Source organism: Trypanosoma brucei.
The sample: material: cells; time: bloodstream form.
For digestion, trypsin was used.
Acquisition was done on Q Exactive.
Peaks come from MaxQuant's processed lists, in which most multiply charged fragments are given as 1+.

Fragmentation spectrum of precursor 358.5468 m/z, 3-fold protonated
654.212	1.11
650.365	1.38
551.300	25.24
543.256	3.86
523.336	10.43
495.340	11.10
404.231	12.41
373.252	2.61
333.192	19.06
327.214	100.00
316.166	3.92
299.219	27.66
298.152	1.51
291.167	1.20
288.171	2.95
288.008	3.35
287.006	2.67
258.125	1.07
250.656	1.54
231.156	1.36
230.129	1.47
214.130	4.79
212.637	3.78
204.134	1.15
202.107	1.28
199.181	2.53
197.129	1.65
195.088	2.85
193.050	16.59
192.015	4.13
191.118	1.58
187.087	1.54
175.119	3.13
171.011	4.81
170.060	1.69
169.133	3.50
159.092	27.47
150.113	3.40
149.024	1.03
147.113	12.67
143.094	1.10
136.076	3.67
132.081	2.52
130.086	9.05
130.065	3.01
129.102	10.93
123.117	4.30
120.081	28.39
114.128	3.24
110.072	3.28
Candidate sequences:
  RGIPVFAWK (99%)
Elemental formula: C53H80N14O10; Explained intensity: 78%; Observed mass: 1072.619 Da
Peak assignments: immonium F = 120.081 | y1-18 = 129.102 | y1-17 = 130.086 | y1 = 147.113 | immonium W = 159.092 | internal PV-28 = 169.133 | internal PV = 197.129 | b4^2 = 212.637 | b2 = 214.130 | internal AW-28 = 230.129 | internal AW = 258.125 | a3 = 299.219 | y2-17 = 316.166 | b3 = 327.214 | y2 = 333.192 | y3 = 404.231 | a5 = 495.340 | b5 = 523.336 | y4 = 551.300 | y5 = 650.365